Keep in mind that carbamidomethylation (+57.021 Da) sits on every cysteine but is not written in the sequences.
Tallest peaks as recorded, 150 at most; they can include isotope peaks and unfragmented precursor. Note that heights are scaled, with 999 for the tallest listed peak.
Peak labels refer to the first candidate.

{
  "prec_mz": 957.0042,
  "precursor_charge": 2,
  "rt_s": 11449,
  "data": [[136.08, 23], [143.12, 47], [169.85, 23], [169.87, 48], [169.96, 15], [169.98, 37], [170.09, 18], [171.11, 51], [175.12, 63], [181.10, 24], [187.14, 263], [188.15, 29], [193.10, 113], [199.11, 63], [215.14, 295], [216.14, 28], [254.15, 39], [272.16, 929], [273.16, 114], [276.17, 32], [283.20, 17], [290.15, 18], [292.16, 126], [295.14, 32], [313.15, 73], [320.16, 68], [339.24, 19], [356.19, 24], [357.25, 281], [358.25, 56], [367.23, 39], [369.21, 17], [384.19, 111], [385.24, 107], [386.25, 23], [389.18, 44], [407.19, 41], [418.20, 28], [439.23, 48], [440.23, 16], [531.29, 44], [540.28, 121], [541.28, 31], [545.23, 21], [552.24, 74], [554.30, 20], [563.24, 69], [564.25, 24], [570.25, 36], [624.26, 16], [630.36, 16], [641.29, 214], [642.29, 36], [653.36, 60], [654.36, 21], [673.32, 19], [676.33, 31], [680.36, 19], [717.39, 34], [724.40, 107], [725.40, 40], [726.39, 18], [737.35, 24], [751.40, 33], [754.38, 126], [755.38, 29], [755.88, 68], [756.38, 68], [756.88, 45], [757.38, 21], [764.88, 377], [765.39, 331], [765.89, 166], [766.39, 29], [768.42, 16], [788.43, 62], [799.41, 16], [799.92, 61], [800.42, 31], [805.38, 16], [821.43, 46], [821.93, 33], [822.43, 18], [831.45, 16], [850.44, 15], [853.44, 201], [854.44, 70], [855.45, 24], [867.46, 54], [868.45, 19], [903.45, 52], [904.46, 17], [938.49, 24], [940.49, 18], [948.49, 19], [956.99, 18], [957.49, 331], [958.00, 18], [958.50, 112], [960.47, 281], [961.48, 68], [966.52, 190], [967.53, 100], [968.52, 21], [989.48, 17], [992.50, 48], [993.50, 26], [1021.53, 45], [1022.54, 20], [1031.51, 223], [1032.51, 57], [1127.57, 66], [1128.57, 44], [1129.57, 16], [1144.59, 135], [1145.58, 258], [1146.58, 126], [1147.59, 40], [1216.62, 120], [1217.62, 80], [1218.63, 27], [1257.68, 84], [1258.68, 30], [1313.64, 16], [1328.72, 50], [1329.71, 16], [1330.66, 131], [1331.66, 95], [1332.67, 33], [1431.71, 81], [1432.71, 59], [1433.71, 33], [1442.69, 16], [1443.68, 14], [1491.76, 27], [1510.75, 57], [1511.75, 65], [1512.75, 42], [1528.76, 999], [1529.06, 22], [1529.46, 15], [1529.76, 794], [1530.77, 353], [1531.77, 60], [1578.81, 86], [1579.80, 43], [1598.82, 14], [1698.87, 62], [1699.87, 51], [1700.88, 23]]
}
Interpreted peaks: none made
Leading candidate: not identified
Observed mass: 1911.994 Da

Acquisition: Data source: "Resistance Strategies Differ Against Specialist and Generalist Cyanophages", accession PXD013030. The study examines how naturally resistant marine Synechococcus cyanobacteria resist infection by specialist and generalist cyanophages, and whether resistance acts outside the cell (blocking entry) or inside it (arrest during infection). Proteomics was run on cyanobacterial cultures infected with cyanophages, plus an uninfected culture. Experimental condition: organism: Synechococcus; treatment: cyanophage infection. Enzyme: trypsin. Run on Q Exactive, fragmented with HCD.